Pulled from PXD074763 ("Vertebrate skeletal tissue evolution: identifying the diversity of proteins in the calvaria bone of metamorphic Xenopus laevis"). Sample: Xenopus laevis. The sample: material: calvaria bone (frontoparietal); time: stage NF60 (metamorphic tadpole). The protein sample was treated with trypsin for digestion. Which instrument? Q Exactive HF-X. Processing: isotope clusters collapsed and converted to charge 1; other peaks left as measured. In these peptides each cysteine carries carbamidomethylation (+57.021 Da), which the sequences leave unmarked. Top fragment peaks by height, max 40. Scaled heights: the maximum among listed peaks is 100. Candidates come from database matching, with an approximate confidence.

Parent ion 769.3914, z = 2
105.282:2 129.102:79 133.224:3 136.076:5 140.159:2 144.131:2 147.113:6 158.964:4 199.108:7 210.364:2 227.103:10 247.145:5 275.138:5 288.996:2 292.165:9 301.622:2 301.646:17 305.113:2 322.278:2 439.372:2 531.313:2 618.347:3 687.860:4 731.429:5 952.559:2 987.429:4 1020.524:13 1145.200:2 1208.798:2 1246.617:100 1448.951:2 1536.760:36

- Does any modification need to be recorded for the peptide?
  No, there is none to report.

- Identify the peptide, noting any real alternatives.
    YKPESSDLSAEAIK (99%)

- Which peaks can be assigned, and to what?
  129.102 (y1-H2O+); 136.076 (imm(Y)); 147.113 (y1+); 199.108 (PE-CO internal); 227.103 (PE internal); 275.138 (b2-NH3+); 292.165 (b2+); 531.313 (y5+); 618.347 (y6+); 687.860 (y13++); 731.429 (y7+); 1020.524 (y10+); 1246.617 (y12+)

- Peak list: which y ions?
  y1, y5, y6, y7, y10, y12 and y13.

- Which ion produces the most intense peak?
  Identity of m/z 1246.617: y12+ - the last 12 residues (PESSDLSAEAIK), charge 1+.

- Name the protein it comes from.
  Protein disulfide-isomerase (P4hb, Q7ZTJ5), residues 338 to 351; the same sequence is also encoded elsewhere (other genes: 1).

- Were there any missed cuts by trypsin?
  It has none.